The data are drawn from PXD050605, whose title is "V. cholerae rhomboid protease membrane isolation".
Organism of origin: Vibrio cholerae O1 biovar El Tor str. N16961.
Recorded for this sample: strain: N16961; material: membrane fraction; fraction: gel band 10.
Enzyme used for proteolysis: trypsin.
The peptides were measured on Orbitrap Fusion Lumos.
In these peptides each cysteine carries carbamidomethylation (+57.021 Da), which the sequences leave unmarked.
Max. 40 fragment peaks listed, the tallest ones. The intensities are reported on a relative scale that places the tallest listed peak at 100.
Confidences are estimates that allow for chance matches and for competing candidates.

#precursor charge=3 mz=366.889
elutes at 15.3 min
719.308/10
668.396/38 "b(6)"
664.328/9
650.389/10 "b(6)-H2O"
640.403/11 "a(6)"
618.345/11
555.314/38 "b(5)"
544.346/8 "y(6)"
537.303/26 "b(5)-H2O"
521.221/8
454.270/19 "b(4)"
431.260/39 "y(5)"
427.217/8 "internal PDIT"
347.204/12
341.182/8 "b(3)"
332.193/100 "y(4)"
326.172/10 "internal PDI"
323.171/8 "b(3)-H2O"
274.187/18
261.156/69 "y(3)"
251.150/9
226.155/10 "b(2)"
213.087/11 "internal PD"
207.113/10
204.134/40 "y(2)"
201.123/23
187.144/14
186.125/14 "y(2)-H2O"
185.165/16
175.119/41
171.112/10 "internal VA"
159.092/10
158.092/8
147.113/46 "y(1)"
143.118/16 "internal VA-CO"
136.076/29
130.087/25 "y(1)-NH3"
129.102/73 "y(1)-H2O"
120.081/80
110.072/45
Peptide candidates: {"KPDITLVAGGK": "99%"}
Mods: none
Explained intensity: 64%
Backbone bonds with an ion: 9 of 10
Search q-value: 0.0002
Source protein: Cell division protein FtsZ (ftsZ, Q9KPH1)
Neutral mass: 1097.645 Da